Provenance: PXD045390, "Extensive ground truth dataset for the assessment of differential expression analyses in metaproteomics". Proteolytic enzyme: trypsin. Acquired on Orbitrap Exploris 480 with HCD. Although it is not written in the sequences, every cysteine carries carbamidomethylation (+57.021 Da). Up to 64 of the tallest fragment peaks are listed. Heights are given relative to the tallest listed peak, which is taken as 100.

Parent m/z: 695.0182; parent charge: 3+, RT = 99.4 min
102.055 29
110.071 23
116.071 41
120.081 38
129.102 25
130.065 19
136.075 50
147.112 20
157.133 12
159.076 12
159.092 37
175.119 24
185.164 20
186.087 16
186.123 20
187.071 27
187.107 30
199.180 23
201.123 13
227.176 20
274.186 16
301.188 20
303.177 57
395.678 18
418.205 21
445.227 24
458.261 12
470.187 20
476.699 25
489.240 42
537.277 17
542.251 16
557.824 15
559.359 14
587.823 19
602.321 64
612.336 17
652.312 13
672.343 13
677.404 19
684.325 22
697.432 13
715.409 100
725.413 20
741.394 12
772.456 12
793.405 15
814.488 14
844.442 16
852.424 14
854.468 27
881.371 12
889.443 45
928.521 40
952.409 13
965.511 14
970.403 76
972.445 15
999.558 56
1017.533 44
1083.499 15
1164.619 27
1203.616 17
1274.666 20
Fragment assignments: [(175.119, "y1 +R"), (303.177, "y2 +Q"), (418.205, "y3 +D"), (489.240, "y4 +A"), (602.321, "y5 +L"), (715.409, "y6 +L"), (814.488, "y7 +V"), (928.521, "y8 +N"), (999.558, "y9 +A"), (537.277, "b6"), (652.312, "b7 +D"), (970.403, "b10 +CSA"), (1083.499, "b11 +I"), (542.251, "b11^2"), (684.325, "b14^2 +ANV"), (476.699, "b10-H2O^2"), (159.076, "GT internal"), (186.087, "AN internal"), (187.071, "AD internal"), (199.180, "LL-CO internal"), (227.176, "LL internal"), (110.071, "imm(H)")]
Rank 1: HGGTLADCSAIANVLLADQR at M+1 [90%]
Modifications: only the fixed ones
Molecular formula: C86H144N28O30S
Measured neutral mass: 2082.033 Da (M+1 peak)